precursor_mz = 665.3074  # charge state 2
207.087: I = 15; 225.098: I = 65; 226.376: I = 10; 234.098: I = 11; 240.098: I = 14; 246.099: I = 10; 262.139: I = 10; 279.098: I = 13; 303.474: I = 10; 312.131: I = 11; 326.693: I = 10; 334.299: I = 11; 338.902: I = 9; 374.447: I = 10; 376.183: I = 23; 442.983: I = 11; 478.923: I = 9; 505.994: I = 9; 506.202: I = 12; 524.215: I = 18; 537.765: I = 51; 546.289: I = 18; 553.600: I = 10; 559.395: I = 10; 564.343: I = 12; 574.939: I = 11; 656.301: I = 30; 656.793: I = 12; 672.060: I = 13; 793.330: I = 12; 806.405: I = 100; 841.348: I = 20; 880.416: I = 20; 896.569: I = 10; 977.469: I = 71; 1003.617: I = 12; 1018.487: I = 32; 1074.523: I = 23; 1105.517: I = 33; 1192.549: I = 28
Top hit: HSSPDPYGINDK (high)
Modified residues: none | Matched intensity: 52% | Backbone bonds with an ion: 8 of 11 | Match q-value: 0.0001 | Protein match: U3 small nucleolar RNA-associated protein MPP10 (MPP10, P47083) | Protein positions: 175-186
Interpreted peaks:
- y7, 806.41
- b2, 225.10
- y10, 1105.52
- y9, 1018.49
- precursor-18^2, 656.30
- y11, 1192.55
- y3, 376.18
- b8, 841.35
- y5, 546.29
- b5, 524.22
- b2-18, 207.09
- precursor-17^2, 656.79
- b5-18, 506.20
- b3, 312.13
- y2, 262.14

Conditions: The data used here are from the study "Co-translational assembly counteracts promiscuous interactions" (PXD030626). The sample under study is from Saccharomyces cerevisiae. Conditions of this sample: material: affinity pull-down eluate. Proteins were subjected to digestion with trypsin. Source instrument: Orbitrap Fusion Lumos. Fragment peaks have been charge-reduced to 1+ wherever their charge could be determined.